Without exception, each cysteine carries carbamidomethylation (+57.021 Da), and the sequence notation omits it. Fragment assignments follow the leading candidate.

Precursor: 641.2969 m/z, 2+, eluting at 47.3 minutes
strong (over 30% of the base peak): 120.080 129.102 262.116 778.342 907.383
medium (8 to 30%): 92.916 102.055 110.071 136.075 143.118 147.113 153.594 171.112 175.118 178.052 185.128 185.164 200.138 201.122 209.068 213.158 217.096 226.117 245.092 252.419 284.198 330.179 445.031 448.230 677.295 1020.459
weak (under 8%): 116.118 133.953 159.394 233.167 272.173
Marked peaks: Imm-F (120.080); b_2 (262.116); y_6 (778.342); y_7 (907.383); y_1 (175.118); y_8 (1020.459); b_2-NH3 (245.092); y_5 (677.295); Imm-E (102.055); y_3 (448.230)
Suggested sequence: FNIETNDCLR
Assignment confidence: confident
Formula: C53H84N16O19S
Calculated mass: 1280.5819 Da
Mass error: -2.1 ppm
Share of listed intensity explained: 47%
Cleavages seen: 6 of 9
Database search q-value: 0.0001
Protein's organism: Nitrospira moscoviensis
Measured neutral mass: 1280.579 Da

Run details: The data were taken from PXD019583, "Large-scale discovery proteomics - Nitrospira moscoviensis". Source organism: Nitrospira moscoviensis. Conditions of this sample: run type: fraction series; strain: M-1; genome: NZ_CP011801.1; material: cells; medium: NOB mineral salts medium with nitrite; setting: membrane bioreactor, steady state; extract: soluble protein fraction, high pH reversed-phase fractionated; fraction: high pH fraction 4. The proteins underwent trypsin digestion. Measured on Q Exactive.